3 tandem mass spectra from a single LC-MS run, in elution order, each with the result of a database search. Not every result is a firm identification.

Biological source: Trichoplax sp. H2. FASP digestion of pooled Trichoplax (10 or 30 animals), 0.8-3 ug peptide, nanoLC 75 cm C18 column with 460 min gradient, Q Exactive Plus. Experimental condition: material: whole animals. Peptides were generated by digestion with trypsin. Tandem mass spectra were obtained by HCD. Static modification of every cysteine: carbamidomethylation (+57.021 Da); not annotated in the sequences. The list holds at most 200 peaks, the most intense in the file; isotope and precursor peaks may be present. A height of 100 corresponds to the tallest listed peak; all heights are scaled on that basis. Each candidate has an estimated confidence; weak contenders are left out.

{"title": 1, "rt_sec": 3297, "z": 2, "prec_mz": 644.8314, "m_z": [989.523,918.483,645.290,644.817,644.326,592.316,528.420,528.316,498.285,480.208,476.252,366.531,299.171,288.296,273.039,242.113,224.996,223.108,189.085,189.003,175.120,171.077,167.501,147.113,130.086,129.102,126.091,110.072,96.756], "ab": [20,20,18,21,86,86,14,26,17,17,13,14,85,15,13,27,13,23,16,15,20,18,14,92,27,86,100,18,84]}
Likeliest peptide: not identified

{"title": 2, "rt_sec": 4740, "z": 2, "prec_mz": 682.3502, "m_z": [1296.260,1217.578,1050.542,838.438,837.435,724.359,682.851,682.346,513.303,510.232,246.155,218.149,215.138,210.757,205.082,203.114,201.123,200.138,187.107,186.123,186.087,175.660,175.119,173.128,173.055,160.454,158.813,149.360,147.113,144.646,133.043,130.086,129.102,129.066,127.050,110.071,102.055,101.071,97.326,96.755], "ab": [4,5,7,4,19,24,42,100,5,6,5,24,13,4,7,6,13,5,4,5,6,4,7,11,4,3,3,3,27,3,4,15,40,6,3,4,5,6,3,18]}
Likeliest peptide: no confident match

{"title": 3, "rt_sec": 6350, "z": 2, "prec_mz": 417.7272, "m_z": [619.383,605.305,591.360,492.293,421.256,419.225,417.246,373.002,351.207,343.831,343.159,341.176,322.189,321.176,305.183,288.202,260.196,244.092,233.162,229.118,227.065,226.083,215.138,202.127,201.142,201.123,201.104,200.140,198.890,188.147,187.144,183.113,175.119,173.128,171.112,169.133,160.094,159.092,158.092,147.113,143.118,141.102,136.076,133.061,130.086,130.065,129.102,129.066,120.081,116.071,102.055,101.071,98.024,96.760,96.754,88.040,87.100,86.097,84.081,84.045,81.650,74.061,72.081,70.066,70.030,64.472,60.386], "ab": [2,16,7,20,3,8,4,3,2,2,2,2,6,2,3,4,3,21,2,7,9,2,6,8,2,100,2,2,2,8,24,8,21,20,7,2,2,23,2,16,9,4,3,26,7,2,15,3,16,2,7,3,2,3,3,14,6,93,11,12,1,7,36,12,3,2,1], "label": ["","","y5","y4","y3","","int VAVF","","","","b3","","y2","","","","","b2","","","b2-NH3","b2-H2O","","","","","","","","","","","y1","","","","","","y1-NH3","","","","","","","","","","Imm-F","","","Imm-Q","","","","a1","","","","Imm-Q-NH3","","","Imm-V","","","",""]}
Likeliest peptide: DQVAVFR
Confidence: 0.70